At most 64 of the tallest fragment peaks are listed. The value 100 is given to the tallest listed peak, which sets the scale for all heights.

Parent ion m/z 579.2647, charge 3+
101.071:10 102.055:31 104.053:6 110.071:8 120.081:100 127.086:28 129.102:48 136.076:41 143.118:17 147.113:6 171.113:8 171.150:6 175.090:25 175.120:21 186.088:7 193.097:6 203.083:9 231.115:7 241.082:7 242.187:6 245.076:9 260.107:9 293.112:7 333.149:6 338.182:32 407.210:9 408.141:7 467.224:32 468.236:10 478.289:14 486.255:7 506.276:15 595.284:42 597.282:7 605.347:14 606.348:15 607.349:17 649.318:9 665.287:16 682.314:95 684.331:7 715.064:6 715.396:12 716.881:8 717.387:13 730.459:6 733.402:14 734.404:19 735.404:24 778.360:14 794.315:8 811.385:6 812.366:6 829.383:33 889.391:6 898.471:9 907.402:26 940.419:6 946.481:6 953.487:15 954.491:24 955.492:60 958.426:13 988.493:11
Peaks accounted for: Q immonium 101.071, E immonium 102.055, F immonium 120.081, Y immonium 136.076, y1 175.120, b2 242.187, internal DE 245.076, internal EY 293.112, y5-NH3++ 333.149, y2 338.182, internal DEY 408.141, y3 467.224, b4 486.255, y4 595.284, b5 649.318, y5-NH3 665.287, y5 682.314, b6 778.360, y6 829.383, b7-H2O 889.391, b7 907.402, y7-H2O 940.419, y7 958.426
Shortlist:
- LKDEYEEFSQEYR, confident
Elemental formula: C77H110N18O28
Error: -0.8 ppm
Share of listed intensity explained: 51%
Backbone bonds with an ion: 10 of 12
Protein match: Chaperone protein HtpG (htpG, B2UP42)
Residues: 179-191
Stretches of unproven order: L1-K2, D3-E4

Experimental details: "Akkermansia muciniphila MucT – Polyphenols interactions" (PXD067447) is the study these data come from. Source species: Akkermansia muciniphila ATCC BAA-835. Sample details: strain: MucT (ATCC BAA-835); material: cells; medium: basal medium; treatment: vehicle control; time: 12 h. Proteins were proteolysed with trypsin. For these measurements the instrument was Orbitrap Exploris 480 and fragmentation was done by HCD.